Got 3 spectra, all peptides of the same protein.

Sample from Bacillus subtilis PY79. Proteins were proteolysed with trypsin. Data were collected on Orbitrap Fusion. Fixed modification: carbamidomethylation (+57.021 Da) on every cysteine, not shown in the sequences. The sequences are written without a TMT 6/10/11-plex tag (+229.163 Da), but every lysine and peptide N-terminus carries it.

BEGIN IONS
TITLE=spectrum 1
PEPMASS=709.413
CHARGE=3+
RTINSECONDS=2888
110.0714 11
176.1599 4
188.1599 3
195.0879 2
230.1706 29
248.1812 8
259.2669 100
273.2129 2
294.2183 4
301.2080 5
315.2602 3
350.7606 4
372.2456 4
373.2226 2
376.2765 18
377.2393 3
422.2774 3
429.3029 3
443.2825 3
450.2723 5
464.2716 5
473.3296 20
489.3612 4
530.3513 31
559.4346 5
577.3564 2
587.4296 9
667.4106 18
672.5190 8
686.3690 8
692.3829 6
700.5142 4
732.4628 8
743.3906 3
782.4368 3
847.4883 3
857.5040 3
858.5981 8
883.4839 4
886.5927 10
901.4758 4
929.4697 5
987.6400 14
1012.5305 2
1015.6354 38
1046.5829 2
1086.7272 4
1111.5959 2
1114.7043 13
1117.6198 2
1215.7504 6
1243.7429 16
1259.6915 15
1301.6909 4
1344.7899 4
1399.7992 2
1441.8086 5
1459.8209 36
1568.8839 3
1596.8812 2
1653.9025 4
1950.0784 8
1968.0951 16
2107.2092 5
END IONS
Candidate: KIWEVETDHGPK
Confidence in the match: 99%
Fragment matches: 376.2765: y1, 473.3296: y2, 530.3513: y3, 667.4106: y4, 782.4368: y5, 883.4839: y6, 1012.5305: y7, 1111.5959: y8, 587.4296: b1, 294.2183: b1^2, 700.5142: b2, 350.7606: b2^2, 886.5927: b3, 1015.6354: b4, 1114.7043: b5, 1243.7429: b6, 1344.7899: b7, 1459.8209: b8, 1596.8812: b9, 1653.9025: b10, 1441.8086: b8-H2O, 559.4346: a1, 672.5190: a2, 858.5981: a3, 987.6400: a4, 1215.7504: a6, 1568.8839: a9, 195.0879: int(HG), 110.0714: immonium H, 230.1706: intact tag

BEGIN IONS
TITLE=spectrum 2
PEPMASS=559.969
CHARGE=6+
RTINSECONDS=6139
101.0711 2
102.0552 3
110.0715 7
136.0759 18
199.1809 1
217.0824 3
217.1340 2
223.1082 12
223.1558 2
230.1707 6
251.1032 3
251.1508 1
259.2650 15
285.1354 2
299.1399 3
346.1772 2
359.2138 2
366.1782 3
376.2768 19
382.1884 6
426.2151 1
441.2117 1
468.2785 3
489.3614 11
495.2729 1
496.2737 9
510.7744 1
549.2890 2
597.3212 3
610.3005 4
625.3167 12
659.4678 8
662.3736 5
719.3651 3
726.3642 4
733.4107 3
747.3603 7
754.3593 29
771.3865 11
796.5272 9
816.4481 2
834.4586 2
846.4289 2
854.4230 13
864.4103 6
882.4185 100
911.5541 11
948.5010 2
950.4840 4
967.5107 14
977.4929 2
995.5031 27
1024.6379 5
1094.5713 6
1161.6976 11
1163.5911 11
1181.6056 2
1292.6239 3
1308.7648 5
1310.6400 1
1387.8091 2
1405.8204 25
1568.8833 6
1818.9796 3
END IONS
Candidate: EHEEQIVSEILSYYPFHIDHVALK
Confidence in the match: 99%
Fragment matches: 376.2768: y1, 489.3614: y2, 659.4678: y4, 796.5272: y5, 911.5541: y6, 1024.6379: y7, 1161.6976: y8, 1308.7648: y9, 1405.8204: y10, 1568.8833: y11, 1818.9796: y13, 359.2138: b1, 496.2737: b2, 625.3167: b3, 754.3593: b4, 882.4185: b5, 995.5031: b6, 1094.5713: b7, 1181.6056: b8, 1310.6400: b9, 1387.8091: y10-H2O, 864.4103: b5-H2O, 977.4929: b6-H2O, 1163.5911: b8-H2O, 468.2785: a2, 597.3212: a3, 726.3642: a4, 854.4230: a5, 967.5107: a6, 217.0824: int(SE), 223.1082: int(SY-CO), 223.1558: int(HI-CO), 251.1032: int(SY), 251.1508: int(HI), 285.1354: int(FH), 366.1782: int(HID), 382.1884: int(PFH), 495.2729: int(PFHI), 610.3005: int(PFHID), 747.3603: int(PFHIDH), 101.0711: immonium Q, 102.0552: immonium E, 110.0715: immonium H, 136.0759: immonium Y, 230.1707: intact tag

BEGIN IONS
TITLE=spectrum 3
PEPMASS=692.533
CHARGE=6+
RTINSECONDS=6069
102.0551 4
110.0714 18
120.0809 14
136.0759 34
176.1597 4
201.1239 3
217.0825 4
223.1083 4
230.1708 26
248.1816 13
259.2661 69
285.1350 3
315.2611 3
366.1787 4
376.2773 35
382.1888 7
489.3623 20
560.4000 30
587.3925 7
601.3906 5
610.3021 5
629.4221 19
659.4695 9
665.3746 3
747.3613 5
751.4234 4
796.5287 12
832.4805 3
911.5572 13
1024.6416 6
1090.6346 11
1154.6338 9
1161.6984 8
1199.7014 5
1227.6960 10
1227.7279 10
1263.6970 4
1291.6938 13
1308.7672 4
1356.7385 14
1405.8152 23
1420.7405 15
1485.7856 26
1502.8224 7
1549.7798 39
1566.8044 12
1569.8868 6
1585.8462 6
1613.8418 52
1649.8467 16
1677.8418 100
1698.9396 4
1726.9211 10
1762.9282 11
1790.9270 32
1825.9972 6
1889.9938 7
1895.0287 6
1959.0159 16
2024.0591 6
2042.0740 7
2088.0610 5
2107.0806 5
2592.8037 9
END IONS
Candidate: M[+15.9949]YQKEHEEQIVSEILSYYPFHIDHVALK
Confidence in the match: 90%
Fragment matches: 376.2773: y1, 489.3623: y2, 560.4000: y3, 659.4695: y4, 796.5287: y5, 911.5572: y6, 1024.6416: y7, 1161.6984: y8, 1308.7672: y9, 1405.8152: y10, 1154.6338: b5, 1291.6938: b6, 1420.7405: b7, 1549.7798: b8, 1677.8418: b9, 1790.9270: b10, 1889.9938: b11, 1356.7385: y21-H2O^2, 1090.6346: b5-CH4SO, 1227.6960: b6-CH4SO, 1485.7856: b8-CH4SO, 1613.8418: b9-CH4SO, 1726.9211: b10-CH4SO, 1825.9972: b11-CH4SO, 1959.0159: b12-H2O, 2042.0740: b13-CH4SO, 2088.0610: b13-H2O, 1263.6970: a6, 1649.8467: a9, 1762.9282: a10, 201.1239: int(LS), 217.0825: int(SE), 285.1350: int(FH), 366.1787: int(HID), 382.1888: int(PFH), 610.3021: int(PFHID), 747.3613: int(PFHIDH), 102.0551: immonium E, 110.0714: immonium H, 120.0809: immonium F, 136.0759: immonium Y, 230.1708: intact tag

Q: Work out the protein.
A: Spore coat protein S (cotS, P46914).

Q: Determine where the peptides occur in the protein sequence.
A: MYQKEHEEQIVSEILSYYPFHIDHVALK (1-28), EHEEQIVSEILSYYPFHIDHVALK (5-28), KIWEVETDHGPK (35-46).

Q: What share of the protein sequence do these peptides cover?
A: Coverage 11% (40/351 residues).